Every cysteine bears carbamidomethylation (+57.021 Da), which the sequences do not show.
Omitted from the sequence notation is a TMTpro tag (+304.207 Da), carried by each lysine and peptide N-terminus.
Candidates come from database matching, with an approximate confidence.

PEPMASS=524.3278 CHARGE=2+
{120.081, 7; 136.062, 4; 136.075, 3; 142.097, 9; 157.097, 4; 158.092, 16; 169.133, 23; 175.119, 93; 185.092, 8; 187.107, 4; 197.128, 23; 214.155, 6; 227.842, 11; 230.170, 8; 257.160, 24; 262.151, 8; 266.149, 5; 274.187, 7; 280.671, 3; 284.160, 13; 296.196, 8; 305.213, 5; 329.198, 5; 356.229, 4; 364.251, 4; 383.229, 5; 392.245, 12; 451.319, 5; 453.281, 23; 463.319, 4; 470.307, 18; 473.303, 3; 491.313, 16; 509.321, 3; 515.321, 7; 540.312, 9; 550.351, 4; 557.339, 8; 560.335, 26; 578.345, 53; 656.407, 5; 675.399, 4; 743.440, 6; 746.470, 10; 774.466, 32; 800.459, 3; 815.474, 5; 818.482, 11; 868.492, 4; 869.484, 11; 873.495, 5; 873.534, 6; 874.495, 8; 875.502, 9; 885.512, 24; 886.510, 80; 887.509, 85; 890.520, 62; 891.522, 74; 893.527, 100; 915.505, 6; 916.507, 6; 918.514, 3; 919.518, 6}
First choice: SVSPVVR
How sure: 99%
Also possible: none
Modifications: only the fixed ones | Molecular formula: C40[13C]7H83N11[15N]2O13 | Mass error: +0.2 ppm | Matched intensity: 40% | Cleavages seen: 6 of 6 | Cleavage: one end was not made by the enzyme
Fragment assignments:
158.092 → y1-NH3
175.119 → y1
257.160 → y2-NH3
266.149 → internal-VSP-H2O
274.187 → y2
284.160 → internal-VSP
296.196 → internal-PVV
305.213 → whole tag
356.229 → y3-NH3
364.251 → a1
383.229 → internal-VSPV
392.245 → b1
453.281 → y4-NH3
463.319 → a2
470.307 → y4
473.303 → b2-H2O
491.313 → b2
515.321 → parent-H2O^2+
540.312 → y5-NH3
550.351 → a3
557.339 → y5
560.335 → b3-H2O
578.345 → b3
656.407 → y6
675.399 → b4
746.470 → a5
774.466 → b5
873.534 → b6

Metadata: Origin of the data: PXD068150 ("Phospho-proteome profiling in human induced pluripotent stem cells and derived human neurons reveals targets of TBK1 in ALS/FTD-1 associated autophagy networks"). Species: Homo sapiens. Conditions of this sample: method: TMTpro 18-plex, Orbitrap HCD MS2. Protease: trypsin. Note that fragmentation was by HCD.